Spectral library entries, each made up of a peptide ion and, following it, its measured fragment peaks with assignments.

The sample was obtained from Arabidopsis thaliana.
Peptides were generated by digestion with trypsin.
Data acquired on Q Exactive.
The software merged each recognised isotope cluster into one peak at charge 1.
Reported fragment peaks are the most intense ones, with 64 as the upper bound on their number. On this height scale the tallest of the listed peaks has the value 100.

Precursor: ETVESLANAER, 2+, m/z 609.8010
128.878 <3>,
152.479 <4>,
157.133 <8>,
179.874 <5>,
189.731 <3>,
239.094 <11>,
248.296 <4>,
285.010 <4>,
294.145 <6>,
299.061 <8>,
312.153 <6> b3-H2O,
316.724 <4>,
327.558 <4>,
355.068 <100>,
442.333 <9>,
489.241 <6> y4,
560.278 <22> y5,
560.890 <5>,
589.181 <5>,
611.668 <5>,
673.360 <6> y6,
760.392 <28> y7,
763.727 <5>,
778.501 <5>,
791.384 <5>,
889.438 <31> y8
ID confidence: firm

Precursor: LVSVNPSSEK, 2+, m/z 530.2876
129.102 <3> y1-H2O,
136.062 <1>,
140.448 <1>,
147.112 <2> y1,
147.441 <1>,
151.321 <1>,
153.327 <1>,
159.112 <2>,
165.179 <1>,
167.108 <1>,
168.980 <1>,
171.112 <1>,
175.118 <1>,
185.164 <43> a2,
187.171 <1>,
202.403 <1>,
204.317 <1>,
213.159 <9> b2,
214.611 <1>,
243.132 <1>,
340.663 <2>,
432.246 <2>,
445.875 <3>,
445.902 <3>,
493.051 <2>,
518.260 <2>,
521.760 <3>,
547.270 <30> y5,
630.355 <6>,
643.298 <2> y6-H2O,
661.311 <15> y6,
760.380 <4> y7,
847.412 <100> y8,
946.487 <4> y9,
957.203 <2>,
960.695 <2>,
1030.478 <2>
ID confidence: firm

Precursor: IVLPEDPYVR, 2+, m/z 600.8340
120.081 <3>,
122.776 <2>,
124.956 <2>,
156.866 <2>,
173.208 <2>,
175.119 <3> y1,
185.164 <20> a2,
199.180 <4>,
205.560 <2>,
213.159 <21> b2,
249.972 <2>,
262.702 <2>,
413.264 <3>,
422.251 <3>,
440.534 <6>,
484.748 <2>,
494.757 <18> y8²⁺,
500.120 <3>,
517.277 <3> y4-NH3,
534.301 <65> y4,
540.320 <3>,
570.853 <3>,
595.593 <3>,
642.184 <3>,
649.325 <4> y5,
668.375 <3>,
686.909 <3>,
739.860 <3>,
760.391 <3>,
778.370 <4> y6,
821.655 <3>,
857.858 <3>,
875.422 <100> y7,
885.298 <3>,
988.508 <18> y8,
1193.836 <3>
ID confidence: firm